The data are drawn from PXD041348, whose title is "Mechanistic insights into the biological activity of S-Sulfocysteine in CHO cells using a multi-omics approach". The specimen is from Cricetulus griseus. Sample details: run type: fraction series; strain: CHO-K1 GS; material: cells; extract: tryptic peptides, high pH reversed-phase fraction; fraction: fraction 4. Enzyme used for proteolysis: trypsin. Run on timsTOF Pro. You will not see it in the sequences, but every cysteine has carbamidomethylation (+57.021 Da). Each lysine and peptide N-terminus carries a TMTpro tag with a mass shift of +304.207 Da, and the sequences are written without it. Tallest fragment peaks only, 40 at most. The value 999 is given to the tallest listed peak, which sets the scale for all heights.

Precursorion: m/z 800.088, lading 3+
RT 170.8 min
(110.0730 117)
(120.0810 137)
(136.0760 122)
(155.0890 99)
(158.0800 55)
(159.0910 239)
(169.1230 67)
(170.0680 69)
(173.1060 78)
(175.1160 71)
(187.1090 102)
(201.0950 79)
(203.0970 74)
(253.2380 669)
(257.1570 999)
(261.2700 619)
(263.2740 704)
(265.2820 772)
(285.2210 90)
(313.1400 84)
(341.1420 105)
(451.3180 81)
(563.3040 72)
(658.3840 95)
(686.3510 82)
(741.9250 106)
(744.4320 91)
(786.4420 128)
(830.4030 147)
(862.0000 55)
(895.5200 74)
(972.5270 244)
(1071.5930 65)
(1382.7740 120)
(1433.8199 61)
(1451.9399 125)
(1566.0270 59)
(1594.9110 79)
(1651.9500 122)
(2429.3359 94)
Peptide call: YMSSGPVVAMVWQGLDVVR
How sure: 90%
Modified residues: only the fixed ones | Calculated monoisotopic mass: 2397.2509 Da | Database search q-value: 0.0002 | Source protein: Nucleoside diphosphate kinase (Nme3, G3HBN6) | Species: Cricetulus griseus | Observed mass: 2397.242 Da | Order not fixed by the main ion series: Y1-S3, S4-G5, P6-M10, G14-V18
Fragment matches:
175.1160 → y1
658.3840 → y6
786.4420 → y7
972.5270 → y8
1071.5930 → y9
686.3510 → b3
830.4030 → b5
257.1570 → y2-NH3
136.0760 → imm(Y)
159.0910 → imm(W)